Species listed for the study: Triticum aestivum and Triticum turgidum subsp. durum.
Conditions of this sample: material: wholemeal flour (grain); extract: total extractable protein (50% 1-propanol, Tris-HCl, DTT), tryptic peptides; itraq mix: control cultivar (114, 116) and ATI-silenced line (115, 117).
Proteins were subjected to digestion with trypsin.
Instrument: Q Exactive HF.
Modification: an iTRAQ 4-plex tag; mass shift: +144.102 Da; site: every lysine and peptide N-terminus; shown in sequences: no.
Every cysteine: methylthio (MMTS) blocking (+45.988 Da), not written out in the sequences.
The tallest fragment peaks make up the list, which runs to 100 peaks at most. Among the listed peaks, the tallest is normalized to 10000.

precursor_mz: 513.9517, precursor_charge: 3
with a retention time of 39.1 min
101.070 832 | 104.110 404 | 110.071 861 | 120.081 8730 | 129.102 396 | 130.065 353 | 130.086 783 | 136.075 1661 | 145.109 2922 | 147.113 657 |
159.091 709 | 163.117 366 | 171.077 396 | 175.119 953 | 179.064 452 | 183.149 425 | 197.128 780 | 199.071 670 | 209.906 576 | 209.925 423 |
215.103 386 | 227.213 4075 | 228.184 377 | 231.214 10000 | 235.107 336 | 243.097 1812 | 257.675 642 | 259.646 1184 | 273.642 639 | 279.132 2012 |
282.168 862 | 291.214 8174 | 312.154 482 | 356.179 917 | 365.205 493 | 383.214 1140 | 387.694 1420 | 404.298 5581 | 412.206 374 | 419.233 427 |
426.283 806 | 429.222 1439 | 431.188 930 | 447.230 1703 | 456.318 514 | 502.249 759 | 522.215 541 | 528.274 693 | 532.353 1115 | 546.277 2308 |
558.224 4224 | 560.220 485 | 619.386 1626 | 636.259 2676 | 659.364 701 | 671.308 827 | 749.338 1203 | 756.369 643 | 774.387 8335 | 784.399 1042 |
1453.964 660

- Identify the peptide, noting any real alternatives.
  HTYLDFSQLK (confidence 99%)

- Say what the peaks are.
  {"120.08": "immonium F", "774.39": "b_5", "291.21": "y_1", "404.30": "y_2", "145.11": "whole tag", "546.28": "b_3", "136.08": "immonium Y", "619.39": "y_4", "387.69": "b_5²⁺", "383.21": "b_2", "532.35": "y_3", "282.17": "b_1", "110.07": "immonium H", "101.07": "immonium Q", "659.36": "b_4", "528.27": "b_3-H2O", "756.37": "b_5-H2O", "273.64": "b_3²⁺", "365.21": "b_2-H2O", "235.11": "internal-FS"}

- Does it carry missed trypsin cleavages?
  No, none.